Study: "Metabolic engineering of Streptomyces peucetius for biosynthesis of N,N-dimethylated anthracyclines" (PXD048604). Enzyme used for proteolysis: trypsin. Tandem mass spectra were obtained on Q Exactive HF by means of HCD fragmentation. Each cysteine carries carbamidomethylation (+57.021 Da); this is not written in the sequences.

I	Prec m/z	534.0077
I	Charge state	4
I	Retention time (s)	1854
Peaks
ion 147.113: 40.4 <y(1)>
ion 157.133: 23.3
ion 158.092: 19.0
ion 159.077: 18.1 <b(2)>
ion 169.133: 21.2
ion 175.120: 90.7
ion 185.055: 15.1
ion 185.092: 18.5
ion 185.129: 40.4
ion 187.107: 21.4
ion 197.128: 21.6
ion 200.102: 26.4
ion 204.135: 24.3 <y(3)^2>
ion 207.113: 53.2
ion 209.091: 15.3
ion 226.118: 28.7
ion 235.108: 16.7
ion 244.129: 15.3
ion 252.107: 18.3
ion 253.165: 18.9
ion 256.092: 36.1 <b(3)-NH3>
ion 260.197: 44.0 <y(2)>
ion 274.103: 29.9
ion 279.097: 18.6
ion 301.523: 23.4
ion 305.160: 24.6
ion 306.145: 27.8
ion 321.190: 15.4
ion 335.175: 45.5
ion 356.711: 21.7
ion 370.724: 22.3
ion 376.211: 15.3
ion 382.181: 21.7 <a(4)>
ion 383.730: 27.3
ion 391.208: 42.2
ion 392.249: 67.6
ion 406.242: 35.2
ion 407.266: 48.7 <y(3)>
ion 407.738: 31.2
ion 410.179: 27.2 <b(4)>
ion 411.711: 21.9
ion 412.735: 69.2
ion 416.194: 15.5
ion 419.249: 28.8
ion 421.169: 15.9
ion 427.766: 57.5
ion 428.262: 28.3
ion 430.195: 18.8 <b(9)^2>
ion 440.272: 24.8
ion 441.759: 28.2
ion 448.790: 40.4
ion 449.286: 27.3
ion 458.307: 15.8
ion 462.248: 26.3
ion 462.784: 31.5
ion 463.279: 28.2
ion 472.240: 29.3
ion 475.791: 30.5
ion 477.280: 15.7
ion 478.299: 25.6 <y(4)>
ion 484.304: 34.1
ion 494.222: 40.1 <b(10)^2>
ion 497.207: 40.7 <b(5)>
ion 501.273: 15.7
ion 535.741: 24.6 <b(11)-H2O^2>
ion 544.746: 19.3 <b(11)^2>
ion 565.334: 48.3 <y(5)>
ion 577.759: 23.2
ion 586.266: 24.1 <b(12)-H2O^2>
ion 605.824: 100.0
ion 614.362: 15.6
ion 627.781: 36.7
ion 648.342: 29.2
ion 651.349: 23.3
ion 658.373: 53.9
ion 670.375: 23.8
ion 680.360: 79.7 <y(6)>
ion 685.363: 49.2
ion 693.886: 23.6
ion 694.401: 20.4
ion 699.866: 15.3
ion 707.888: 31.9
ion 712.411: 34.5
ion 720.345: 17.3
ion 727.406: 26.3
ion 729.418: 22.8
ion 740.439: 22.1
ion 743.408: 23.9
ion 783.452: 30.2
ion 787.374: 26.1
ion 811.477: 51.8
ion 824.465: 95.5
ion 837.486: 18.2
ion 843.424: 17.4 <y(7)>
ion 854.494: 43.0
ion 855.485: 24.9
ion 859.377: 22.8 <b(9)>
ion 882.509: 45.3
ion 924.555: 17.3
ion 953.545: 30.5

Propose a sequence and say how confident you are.
#1 SANHSPAGHQTTTYDSAFLK (confidence 99%)

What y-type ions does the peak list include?
y1, y2, y3, y4, y5, y6 and y7.

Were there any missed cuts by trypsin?
No.

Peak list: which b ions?
b2, b4, b5, b9, b10 and b11.